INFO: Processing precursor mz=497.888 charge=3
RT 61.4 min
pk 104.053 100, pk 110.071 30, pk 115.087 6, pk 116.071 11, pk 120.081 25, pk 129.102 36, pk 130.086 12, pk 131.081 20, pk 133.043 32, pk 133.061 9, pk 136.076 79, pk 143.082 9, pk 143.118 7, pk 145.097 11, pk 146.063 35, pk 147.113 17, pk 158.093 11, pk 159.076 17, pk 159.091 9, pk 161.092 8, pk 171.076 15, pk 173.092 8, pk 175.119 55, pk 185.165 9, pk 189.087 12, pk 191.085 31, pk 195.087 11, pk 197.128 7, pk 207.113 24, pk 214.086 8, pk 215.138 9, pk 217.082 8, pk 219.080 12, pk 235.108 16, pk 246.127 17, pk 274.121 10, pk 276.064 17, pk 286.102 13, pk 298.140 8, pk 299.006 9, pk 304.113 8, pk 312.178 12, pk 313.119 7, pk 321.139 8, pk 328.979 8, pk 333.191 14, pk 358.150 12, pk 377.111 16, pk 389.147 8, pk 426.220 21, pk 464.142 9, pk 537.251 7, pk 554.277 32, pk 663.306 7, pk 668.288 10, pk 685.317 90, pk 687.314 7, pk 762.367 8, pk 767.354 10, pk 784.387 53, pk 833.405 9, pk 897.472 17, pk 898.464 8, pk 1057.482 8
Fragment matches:
- Imm-M, 104.053
- Imm-H, 110.071
- Imm-C(cam), 133.043
- y1-NH3, 158.093
- int(ST-CO), 161.092
- int(ST-H2O), 171.076
- y1, 175.119
- int(ST), 189.087
- a2, 191.085
- int(TD), 217.082
- b2, 219.080
- int(C[Carbamidomethyl]L-CO), 246.127
- int(C[Carbamidomethyl]L), 274.121
- int(DC[Carbamidomethyl]), 276.064
- int(STD-H2O), 286.102
- int(STD), 304.113
- y2, 312.178
- int(TDC[Carbamidomethyl]), 377.111
- int(DC[Carbamidomethyl]L), 389.147
- y3, 426.220
- int(STDC[Carbamidomethyl]), 464.142
- y4-NH3, 537.251
- y4, 554.277
- y5-NH3, 668.288
- y5, 685.317
- y6-NH3, 767.354
- y6, 784.387
- y7, 897.472
Top hit: MSTDC[Carbamidomethyl]LVMQNHR - 99%
Monoisotopic mass: 1490.6428 Da
Share of listed intensity explained: 56%
Cleavages seen: 8 of 11
Species: Glycine max
Observed mass: 1490.642 Da

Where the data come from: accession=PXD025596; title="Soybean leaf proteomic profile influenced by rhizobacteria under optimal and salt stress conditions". Sampled organism(s): Glycine max. Experimental condition: material: leaf; setting: growth chamber, vermiculite; time: 28 days after planting. Proteins were proteolysed with trypsin. Note that the instrument was Q Exactive HF.